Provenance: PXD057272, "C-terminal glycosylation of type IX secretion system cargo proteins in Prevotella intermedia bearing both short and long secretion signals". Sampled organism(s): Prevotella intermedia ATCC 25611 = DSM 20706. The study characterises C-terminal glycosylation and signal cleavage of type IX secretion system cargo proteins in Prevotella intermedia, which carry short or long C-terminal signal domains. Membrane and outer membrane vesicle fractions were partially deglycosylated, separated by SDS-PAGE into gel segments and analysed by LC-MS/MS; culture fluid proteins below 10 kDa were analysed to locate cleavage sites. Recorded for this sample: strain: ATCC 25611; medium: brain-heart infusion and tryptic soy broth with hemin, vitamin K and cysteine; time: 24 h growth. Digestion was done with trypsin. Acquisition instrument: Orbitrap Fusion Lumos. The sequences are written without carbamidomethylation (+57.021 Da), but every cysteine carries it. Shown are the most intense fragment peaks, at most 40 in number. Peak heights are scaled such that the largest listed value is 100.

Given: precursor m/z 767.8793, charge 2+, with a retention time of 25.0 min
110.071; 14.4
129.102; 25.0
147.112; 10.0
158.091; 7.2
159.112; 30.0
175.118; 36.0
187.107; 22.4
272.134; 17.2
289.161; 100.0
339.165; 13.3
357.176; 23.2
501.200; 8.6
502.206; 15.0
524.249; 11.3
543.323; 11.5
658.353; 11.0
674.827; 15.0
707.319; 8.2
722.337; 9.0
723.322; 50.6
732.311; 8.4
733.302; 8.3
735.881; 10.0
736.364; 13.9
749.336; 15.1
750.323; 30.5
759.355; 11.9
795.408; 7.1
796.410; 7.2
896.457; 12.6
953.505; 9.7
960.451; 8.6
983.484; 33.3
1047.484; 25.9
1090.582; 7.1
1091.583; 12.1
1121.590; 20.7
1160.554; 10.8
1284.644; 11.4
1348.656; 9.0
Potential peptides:
1. SVSTISTHDM[Oxidation]ATLR [90%]
Molecular formula: C62H107N19O24S | Theoretical neutral mass: 1533.7457 Da | Share of listed intensity explained: 43% | Bond coverage: 4 of 13 | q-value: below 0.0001 | Measured neutral mass: 1533.744 Da | Stretches of unproven order: S1-V2, S3-I5, T7-L13
Matched peaks: 110.07 imm(H) | 158.09 y1-NH3 | 159.11 a2 | 175.12 y1 | 187.11 b2 | 357.18 b4-H2O | 524.25 y9²⁺ | 543.32 y5-CH4SO | 658.35 y6-CH4SO | 674.83 y12²⁺ | 735.88 precursor-CH4SO²⁺ | 795.41 y7-CH4SO | 796.41 y7-CH4SO iso1 | 896.46 y8-CH4SO | 960.45 y8 | 983.48 y9-CH4SO | 1047.48 y9 | 1284.64 y12-CH4SO | 1348.66 y12